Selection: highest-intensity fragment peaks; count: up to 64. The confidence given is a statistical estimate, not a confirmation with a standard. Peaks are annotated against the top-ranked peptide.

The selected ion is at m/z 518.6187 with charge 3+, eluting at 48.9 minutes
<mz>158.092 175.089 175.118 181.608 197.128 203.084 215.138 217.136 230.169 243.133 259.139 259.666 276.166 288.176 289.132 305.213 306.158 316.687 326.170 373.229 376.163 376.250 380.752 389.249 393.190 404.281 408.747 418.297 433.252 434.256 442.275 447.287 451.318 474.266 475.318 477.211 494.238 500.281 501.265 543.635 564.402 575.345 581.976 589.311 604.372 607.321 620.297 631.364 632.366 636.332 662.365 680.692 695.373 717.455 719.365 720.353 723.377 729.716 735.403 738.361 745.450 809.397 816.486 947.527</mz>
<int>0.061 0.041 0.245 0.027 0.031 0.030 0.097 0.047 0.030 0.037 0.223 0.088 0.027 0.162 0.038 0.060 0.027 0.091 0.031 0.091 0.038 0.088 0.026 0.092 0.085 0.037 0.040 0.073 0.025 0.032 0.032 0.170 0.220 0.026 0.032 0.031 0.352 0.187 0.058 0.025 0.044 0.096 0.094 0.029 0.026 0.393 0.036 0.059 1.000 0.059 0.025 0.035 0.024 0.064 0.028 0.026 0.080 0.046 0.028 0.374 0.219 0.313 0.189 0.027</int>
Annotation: 158.092 (y1-17) | 175.089 (internal AM-28) | 175.118 (y1) | 197.128 (internal LT-18) | 203.084 (internal AM) | 215.138 (internal LT) | 289.132 (y2-17) | 305.213 (cleaved tag) | 306.158 (y2) | 376.163 (y3-17) | 376.250 (b1) | 393.190 (y3) | 447.287 (b2) | 477.211 (y4-17) | 494.238 (y4) | 575.345 (b4) | 589.311 (y5-18) | 604.372 (a5) | 607.321 (y5) | 632.366 (b5) | 717.455 (a6) | 720.353 (y6-18) | 738.361 (y6) | 745.450 (b6) | 809.397 (y7) | 816.486 (b7) | 947.527 (b8)
Candidate sequences: {"[TMTpro]-AAAGGLAMLTSMR": "99%"}
Modifications: a TMTpro tag on the N-terminus
Precursor error: -3.0 ppm
Matched intensity: 64%
Bond coverage: 11 of 12
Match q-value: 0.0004
Species: Homo sapiens
Observed mass: 1552.834 Da

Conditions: Sample species: Homo sapiens. Sample conditions: material: Merkel cell carcinoma cells. Proteins were subjected to digestion with trypsin. For these measurements the instrument was Orbitrap Eclipse and fragmentation was done by HCD.